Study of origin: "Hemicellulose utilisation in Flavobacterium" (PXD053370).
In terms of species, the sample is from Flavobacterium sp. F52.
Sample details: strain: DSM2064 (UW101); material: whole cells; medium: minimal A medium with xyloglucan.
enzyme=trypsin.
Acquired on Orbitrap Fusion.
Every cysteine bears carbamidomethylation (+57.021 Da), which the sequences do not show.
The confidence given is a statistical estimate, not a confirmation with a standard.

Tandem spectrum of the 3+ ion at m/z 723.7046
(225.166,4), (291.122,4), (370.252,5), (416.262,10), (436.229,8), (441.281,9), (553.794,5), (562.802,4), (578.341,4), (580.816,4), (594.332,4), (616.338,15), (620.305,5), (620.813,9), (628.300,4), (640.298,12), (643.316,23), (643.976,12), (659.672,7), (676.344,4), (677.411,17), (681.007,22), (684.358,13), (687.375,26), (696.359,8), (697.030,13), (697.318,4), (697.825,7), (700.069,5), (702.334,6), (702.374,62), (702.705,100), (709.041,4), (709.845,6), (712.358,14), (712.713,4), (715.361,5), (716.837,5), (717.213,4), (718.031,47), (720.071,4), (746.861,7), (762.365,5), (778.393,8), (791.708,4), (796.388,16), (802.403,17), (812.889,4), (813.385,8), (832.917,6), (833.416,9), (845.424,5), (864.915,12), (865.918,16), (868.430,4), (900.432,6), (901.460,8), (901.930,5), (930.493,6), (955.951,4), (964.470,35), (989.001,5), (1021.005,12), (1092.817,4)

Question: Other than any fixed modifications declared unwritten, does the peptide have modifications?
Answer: Yes, the following: oxidation on M11.

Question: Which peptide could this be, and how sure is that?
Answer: KLGAAHVVNSM[Oxidation]DKDAAEQIR (99%)

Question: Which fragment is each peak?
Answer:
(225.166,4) none, (291.122,4) none, (370.252,5) b4, (416.262,10) y3, (436.229,8) none, (441.281,9) b5, (553.794,5) b11-H2O^2, (562.802,4) b11^2, (578.341,4) b6, (580.816,4) none, (594.332,4) none, (616.338,15) y5, (620.305,5) b12^2, (620.813,9) none, (628.300,4) none, (640.298,12) y11^2, (643.316,23) y18^3, (643.976,12) none, (659.672,7) none, (676.344,4) none, (677.411,17) b7, (681.007,22) y19^3, (684.358,13) b13^2, (687.375,26) y6, (696.359,8) none, (697.030,13) none, (697.318,4) y12^2, (697.825,7) y12^2 13C, (700.069,5) none, (702.334,6) none, (702.374,62) prec-CH4SO^3, (702.705,100) prec-CH4SO^3 13C, (709.041,4) none, (709.845,6) none, (712.358,14) none, (712.713,4) none, (715.361,5) none, (716.837,5) none, (717.213,4) none, (718.031,47) prec-NH3^3, (720.071,4) none, (746.861,7) y13^2, (762.365,5) none, (778.393,8) none, (791.708,4) none, (796.388,16) y14^2, (802.403,17) y7, (812.889,4) none, (813.385,8) none, (832.917,6) y15-CH4SO^2, (833.416,9) y15-CH4SO^2 13C, (845.424,5) none, (864.915,12) y15^2, (865.918,16) none, (868.430,4) b17-H2O^2, (900.432,6) y16^2, (901.460,8) none, (901.930,5) none, (930.493,6) y8, (955.951,4) y18-NH3^2, (964.470,35) y18^2, (989.001,5) b19-H2O^2, (1021.005,12) y19^2, (1092.817,4) none